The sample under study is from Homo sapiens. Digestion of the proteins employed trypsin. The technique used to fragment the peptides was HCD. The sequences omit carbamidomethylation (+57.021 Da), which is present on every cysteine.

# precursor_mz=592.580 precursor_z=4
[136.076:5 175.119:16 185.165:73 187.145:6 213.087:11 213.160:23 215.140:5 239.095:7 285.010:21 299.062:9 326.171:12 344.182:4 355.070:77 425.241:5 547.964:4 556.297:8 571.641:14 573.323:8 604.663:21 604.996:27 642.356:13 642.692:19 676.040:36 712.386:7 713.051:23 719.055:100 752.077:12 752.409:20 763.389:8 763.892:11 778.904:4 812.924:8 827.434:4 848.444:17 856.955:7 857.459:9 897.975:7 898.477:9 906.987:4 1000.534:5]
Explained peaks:
175.119 → y1+ +R
573.323 → y5+
547.964 → y14+++
856.955 → y15++ +A
571.641 → y15+++
604.663 → y16+++ +V
642.356 → y17+++ +L
676.040 → y18+++ +T
719.055 → y19+++ +E
752.077 → y20+++ +V
213.160 → b2+ +LV
556.297 → y5-NH3+
712.386 → y7-NH3+
763.389 → y13-NH3++
812.924 → y14-NH3++
897.975 → y16-NH3++
425.241 → b4-H2O+
185.165 → a2+
187.145 → internal-TL-CO
215.140 → internal-TL
326.171 → internal-ETL-H2O
344.182 → internal-ETL
136.076 → imm. Y
604.996 → y16+++ 13C
642.692 → y17+++ 13C
752.409 → y20+++ 13C
763.892 → y13-NH3++ 13C
857.459 → y15++ 13C
898.477 → y16-NH3++ 13C
Matches:
  LVETLVAVYRMTYVGVGANRR (0.99)
Chemical formula: C105H175N31O29S | Explained intensity: 73% | Order not fixed by the main ion series: V8-V16, G17-R20